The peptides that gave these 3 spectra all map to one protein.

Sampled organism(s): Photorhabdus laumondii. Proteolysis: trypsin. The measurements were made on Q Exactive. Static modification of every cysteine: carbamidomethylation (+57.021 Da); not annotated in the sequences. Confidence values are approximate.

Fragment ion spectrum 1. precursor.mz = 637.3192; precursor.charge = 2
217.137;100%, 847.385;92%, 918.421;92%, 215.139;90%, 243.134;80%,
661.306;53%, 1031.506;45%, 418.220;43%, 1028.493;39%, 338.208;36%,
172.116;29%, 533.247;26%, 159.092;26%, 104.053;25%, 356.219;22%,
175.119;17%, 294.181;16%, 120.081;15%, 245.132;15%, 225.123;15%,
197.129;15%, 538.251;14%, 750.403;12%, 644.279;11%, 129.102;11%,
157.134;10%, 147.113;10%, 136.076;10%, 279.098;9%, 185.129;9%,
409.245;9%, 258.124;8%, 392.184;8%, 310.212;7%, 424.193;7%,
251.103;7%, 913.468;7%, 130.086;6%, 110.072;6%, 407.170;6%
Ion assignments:
int(LA-CO) 157.134
imm. W 159.092
y1 175.119
int(LA) 185.129
a2 215.139
b2-H2O 225.123
b2 243.134
int(AW) 258.124
b3-H2O 338.208
b3 356.219
b4-H2O 409.245
y3 418.220
y6^2 424.193
y4 533.247
y5-NH3 644.279
y5 661.306
y6 847.385
y7 918.421
y8 1031.506
Proposed peptides:
* ELLAWQDGWR - high

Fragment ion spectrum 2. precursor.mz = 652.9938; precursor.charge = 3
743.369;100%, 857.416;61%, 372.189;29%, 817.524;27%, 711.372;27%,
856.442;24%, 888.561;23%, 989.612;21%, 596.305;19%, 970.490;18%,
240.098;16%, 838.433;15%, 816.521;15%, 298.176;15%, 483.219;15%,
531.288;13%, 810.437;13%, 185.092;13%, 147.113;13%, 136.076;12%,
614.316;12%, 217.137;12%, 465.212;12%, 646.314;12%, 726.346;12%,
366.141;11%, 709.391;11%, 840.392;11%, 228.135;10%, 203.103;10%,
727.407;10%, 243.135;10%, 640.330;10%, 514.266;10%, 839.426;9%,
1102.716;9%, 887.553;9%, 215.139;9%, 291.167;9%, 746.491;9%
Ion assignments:
y1 147.113
int(LE-CO) 215.139
int(IN) 228.135
b2-H2O 240.098
int(LE) 243.135
y6^2 372.189
b5-H2O 483.219
y4-NH3 514.266
y4 531.288
b6-H2O 596.305
b6 614.316
y5 646.314
b7-H2O 709.391
y6-NH3 726.346
b7 727.407
y6 743.369
b8-H2O 838.433
b8-NH3 839.426
y7-NH3 840.392
b8 856.442
y7 857.416
y8 970.490
Proposed peptides:
* EQGSVLLEMINPDQQQK - high

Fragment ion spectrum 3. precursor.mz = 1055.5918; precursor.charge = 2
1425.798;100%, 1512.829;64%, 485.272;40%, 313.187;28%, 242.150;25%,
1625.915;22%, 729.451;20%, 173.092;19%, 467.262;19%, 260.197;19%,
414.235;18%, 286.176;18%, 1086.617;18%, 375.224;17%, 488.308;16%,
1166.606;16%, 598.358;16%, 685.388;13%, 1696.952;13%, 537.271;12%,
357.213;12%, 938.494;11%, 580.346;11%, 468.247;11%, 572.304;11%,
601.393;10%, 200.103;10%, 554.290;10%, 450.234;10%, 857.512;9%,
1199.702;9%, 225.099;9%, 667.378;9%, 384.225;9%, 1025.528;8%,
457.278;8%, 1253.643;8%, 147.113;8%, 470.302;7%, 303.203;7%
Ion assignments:
y1 147.113
b2 173.092
int(QA) 200.103
int(LQ) 242.150
y2 260.197
b3 286.176
int(ALQ) 313.187
y3-H2O 357.213
y3 375.224
int(ALQA) 384.225
b4 414.235
a5 457.278
b5-H2O 467.262
b5-NH3 468.247
y4-H2O 470.302
b5 485.272
y4 488.308
b6-H2O 580.346
b6 598.358
y5 601.393
b7-H2O 667.378
b7 685.388
y7 729.451
y8 857.512
y10 1086.617
y11 1199.702
y13 1425.798
y14 1512.829
y15 1625.915
y16 1696.952
Proposed peptides:
* TALQALSPELTQQGAIIDLK - high

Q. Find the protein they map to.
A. Iron-regulated protein (GPY51_00955, A0A6L9JE22).

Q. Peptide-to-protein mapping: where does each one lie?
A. TALQALSPELTQQGAIIDLK (34-53), EQGSVLLEMINPDQQQK (100-116), ELLAWQDGWR (137-146).

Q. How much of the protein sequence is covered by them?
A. 16%, that is 47 of 296 residues.